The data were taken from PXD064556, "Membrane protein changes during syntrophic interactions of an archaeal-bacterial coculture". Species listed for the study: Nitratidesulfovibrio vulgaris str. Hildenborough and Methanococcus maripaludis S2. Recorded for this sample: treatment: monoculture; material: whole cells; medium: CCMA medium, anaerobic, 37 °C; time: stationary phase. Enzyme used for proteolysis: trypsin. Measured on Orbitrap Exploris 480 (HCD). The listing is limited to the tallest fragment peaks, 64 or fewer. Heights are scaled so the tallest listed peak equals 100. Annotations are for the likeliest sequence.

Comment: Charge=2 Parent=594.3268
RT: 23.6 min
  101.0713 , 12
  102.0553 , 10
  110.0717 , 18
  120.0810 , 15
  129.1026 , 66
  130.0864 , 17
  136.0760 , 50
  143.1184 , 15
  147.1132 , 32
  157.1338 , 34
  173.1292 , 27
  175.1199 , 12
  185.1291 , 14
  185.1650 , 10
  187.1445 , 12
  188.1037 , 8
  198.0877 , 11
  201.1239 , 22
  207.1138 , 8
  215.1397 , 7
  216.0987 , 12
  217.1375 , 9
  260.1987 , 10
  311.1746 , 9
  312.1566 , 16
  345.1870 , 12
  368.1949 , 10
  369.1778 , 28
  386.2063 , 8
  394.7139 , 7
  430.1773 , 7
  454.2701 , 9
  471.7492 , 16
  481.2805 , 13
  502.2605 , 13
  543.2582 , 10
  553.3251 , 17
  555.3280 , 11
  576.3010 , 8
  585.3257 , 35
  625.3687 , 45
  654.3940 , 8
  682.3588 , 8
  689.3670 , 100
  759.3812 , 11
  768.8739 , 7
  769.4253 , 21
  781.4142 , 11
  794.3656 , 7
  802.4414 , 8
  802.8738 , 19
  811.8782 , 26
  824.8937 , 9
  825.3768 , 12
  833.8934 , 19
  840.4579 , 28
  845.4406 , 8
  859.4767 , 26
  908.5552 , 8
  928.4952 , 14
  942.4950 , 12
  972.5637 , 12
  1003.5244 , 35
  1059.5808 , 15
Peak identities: 147.1132 is y1+, 260.1987 is y2+, 689.3670 is y6+, 345.1870 is y6++, 802.4414 is y7+, 859.4767 is y8+, 972.5637 is y9+, 1059.5808 is y10+, 216.0987 is b2+, 386.2063 is b4+, 129.1026 is y1-H2O+, 130.0864 is y1-NH3+, 625.3687 is y6-CH4SO+, 908.5552 is y9-CH4SO+, 198.0877 is b2-H2O+, 311.1746 is b3-H2O+, 312.1566 is b3-NH3+, 368.1949 is b4-H2O+, 369.1778 is b4-NH3+, 481.2805 is b5-H2O+, 101.0713 is a1+, 188.1037 is a2+, 585.3257 is precursor-H2O++, 430.1773 is PM[+15.9949]AN internal, 543.2582 is PM[+15.9949]ANI internal
Top candidate: QSLGIPM[+15.9949]ANIK (almost certain, 99%)
Calculated monoisotopic mass: 1186.6380 Da | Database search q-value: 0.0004 | Protein match: DNA-directed RNA polymerase subunit beta (rpoB1, Q6LXI9) | Location: 160-170